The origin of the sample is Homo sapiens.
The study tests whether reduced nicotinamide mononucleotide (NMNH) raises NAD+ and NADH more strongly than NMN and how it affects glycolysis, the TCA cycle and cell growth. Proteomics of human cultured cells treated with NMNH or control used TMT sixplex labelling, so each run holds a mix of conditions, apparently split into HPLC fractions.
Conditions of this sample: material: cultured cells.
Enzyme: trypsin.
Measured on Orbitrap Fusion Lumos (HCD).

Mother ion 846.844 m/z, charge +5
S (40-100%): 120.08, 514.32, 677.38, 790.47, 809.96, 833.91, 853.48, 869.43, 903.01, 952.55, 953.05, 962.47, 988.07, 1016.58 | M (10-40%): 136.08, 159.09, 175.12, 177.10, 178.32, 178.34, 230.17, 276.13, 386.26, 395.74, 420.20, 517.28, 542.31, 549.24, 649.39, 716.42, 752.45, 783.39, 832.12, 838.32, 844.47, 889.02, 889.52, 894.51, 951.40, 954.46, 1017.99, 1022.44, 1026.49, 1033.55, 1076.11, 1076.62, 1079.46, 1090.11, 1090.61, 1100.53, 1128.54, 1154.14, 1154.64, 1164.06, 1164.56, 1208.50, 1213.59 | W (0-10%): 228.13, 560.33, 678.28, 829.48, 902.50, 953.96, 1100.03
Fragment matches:
120.08  imm F
136.08  imm Y
159.09  imm W
175.12  y1
228.13  VQ internal
230.17  cleaved tag
276.13  FQ internal
386.26  b2
420.20  y3
514.32  b3
542.31  K[+229.1629]DS-H2O internal
549.24  y4
560.33  K[+229.1629]DS internal
649.39  a4
677.38  b4
678.28  y5
752.45  b9(2+)
783.39  y11(2+)
790.47  b5
809.96  b10(2+)
833.91  y12(2+)
838.32  y6
844.47  b11-H2O(2+)
853.48  b11(2+)
869.43  y13(2+)
894.51  b12-NH3(2+)
903.01  b12(2+)
951.40  y7
952.55  b13(2+)
953.05  b13(2+)+i
953.96  y14-NH3(2+)
954.46  y14-NH3(2+)+i
962.47  y14(2+)
988.07  b14(2+)
1016.58  b15(2+)
1022.44  y8
1026.49  y15(2+)
1033.55  b7
1079.46  y9
1090.11  b16(2+)
1090.61  b16(2+)+i
1100.03  y16(2+)
1100.53  y16(2+)+i
1128.54  y17(2+)
1154.14  b17(2+)
1154.64  b17(2+)+i
1164.06  y18(2+)
1164.56  y18(2+)+i
1208.50  y10
1213.59  y19(2+)
Likeliest peptide: [+229.1629]-GVQYLNEIK[+229.1629]DSVVAGFQWATK[+229.1629]EGALC[+57.0215]EENMR - high, 99%
Modified residues: a TMT 6/10/11-plex tag on the N-terminus, a TMT 6/10/11-plex tag on K9, a TMT 6/10/11-plex tag on K21 and carbamidomethylation on C26; Elemental formula: C178[13C]12H300N45[15N]3O56S2; Calculated mass: 4229.1858 Da; Explained intensity: 86%; Cleavages seen: 26 of 30; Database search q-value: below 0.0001; Source protein: Elongation factor 2 (EEF2, P13639); Location: 668-698; Protein's organism: Homo sapiens; Observed mass: 4229.184 Da; Residues the ladder does not order: G1-V2, N6-E7, I8-K9, N29-M30